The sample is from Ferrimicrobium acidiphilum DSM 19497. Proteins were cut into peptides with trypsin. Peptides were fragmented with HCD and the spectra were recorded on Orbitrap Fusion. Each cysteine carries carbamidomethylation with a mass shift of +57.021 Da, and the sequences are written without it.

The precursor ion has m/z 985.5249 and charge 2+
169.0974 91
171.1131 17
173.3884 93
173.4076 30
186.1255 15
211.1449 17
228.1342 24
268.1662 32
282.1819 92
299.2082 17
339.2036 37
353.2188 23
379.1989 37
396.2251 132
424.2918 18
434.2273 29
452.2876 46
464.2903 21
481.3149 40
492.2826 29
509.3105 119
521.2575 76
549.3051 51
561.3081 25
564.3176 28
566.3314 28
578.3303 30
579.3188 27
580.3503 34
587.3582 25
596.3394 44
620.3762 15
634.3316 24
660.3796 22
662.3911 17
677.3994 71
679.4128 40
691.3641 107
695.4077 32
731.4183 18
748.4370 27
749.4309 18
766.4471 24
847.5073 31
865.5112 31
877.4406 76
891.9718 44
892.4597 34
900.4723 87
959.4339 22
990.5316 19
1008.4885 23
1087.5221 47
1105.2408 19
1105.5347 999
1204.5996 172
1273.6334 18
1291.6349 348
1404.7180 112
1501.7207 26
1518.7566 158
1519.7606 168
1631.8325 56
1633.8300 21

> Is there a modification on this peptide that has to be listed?
No modification to report.

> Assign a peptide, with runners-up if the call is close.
{"VAPALNLSVPMWGLSGTEK": "99%"}

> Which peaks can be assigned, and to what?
{"int. AP": 169.10, "b2": 171.11, "int. LN": 228.13, "b3": 268.17, "int. PAL": 282.18, "b4": 339.20, "int. APAL": 353.22, "int. PALN": 396.23, "a5": 424.29, "y4": 434.23, "b5": 452.29, "int. PALNL": 509.31, "y5": 521.26, "b6-NH3": 549.31, "b6": 566.33, "int. PALNLS": 596.34, "b7-NH3": 662.39, "b7": 679.41, "y7": 691.36, "b8-H2O": 748.44, "b8": 766.45, "b9-H2O": 847.51, "b9": 865.51, "y8": 877.44, "y17++": 900.47, "y9": 1008.49, "y10-H2O": 1087.52, "y10": 1105.53, "y11": 1204.60, "y12-H2O": 1273.63, "y12": 1291.63, "y13": 1404.72, "y14-NH3": 1501.72, "y14": 1518.76, "y14 M+1": 1519.76, "y15": 1631.83}

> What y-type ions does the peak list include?
y4, y5, y7, y8, y9, y10, y11, y12, y13, y14, y15 and y17.

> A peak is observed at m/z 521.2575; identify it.
The peak at m/z 521.2575 is y5: the last 5 residues (SGTEK), charge 1+.

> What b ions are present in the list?
b2, b3, b4, b5, b6, b7, b8 and b9.

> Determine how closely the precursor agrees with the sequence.
The calculated m/z is 985.5244, so the error is +0.5 ppm.